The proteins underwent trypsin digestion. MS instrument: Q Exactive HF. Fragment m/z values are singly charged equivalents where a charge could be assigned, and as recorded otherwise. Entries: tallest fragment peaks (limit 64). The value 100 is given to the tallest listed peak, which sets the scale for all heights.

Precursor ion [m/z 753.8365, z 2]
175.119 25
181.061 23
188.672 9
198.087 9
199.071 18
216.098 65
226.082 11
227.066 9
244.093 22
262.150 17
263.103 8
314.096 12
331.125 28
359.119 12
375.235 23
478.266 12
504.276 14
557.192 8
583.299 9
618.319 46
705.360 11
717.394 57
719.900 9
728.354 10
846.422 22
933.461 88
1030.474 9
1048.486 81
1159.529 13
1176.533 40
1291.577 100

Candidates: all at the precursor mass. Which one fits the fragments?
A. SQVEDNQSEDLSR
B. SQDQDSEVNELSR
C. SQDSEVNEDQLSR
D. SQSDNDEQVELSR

Option B, SQDQDSEVNELSR. Number of matched b and y ions: 5 for A, 13 for B, 8 for C and 6 for D.

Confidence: very strong, 99%
Peak identities: 175.119 is y1; 262.150 is y2; 375.235 is y3; 504.276 is y4; 618.319 is y5; 717.394 is y6; 846.422 is y7; 933.461 is y8; 1048.486 is y9; 1176.533 is y10; 1291.577 is y11; 216.098 is b2; 331.125 is b3; 1030.474 is y9-H2O; 1159.529 is y10-NH3; 198.087 is b2-H2O; 199.071 is b2-NH3; 314.096 is b3-NH3; 244.093 is int(QD); 359.119 is int(DQD)